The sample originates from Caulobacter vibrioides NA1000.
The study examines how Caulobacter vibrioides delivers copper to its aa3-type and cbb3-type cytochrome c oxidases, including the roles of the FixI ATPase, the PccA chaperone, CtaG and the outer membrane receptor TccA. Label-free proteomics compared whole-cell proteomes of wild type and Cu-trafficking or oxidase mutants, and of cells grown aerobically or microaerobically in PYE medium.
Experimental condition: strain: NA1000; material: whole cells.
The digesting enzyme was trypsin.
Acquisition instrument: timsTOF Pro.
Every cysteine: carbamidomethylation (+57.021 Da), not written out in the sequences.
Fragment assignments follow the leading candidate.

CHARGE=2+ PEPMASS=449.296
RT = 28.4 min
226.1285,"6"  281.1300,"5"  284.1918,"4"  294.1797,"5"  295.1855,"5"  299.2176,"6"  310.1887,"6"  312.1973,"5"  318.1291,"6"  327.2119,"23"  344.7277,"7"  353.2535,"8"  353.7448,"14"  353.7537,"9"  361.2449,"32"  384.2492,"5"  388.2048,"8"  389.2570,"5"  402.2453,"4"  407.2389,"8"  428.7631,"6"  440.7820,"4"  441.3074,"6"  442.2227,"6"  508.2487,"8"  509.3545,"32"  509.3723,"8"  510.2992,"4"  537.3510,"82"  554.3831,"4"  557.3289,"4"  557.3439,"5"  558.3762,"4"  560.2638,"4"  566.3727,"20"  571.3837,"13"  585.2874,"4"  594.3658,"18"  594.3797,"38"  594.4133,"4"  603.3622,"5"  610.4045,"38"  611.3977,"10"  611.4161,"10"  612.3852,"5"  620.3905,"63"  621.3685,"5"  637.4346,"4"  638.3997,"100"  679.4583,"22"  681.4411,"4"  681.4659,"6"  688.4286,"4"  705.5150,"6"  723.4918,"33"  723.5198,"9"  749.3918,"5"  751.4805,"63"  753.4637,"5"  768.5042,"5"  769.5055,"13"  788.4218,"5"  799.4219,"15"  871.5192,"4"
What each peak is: {"361.2449": "y3", "571.3837": "y5", "327.2119": "b3", "537.3510": "b5", "638.3997": "b6", "751.4805": "b7", "310.1887": "b3-NH3", "407.2389": "b4-NH3", "620.3905": "b6-H2O", "621.3685": "b6-NH3", "299.2176": "a3", "509.3545": "a5", "610.4045": "a6", "723.4918": "a7", "440.7820": "parent-NH3++"}
Putative peptide: GRLPLTLK [0.95]
PTMs: none
Molecular formula: C41H76N12O10
Share of listed intensity explained: 57%
Bonds covered: 4 of 7
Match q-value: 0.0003
Precursor neutral mass: 896.577 Da
Order taken from the database: G1-L3, P4-L5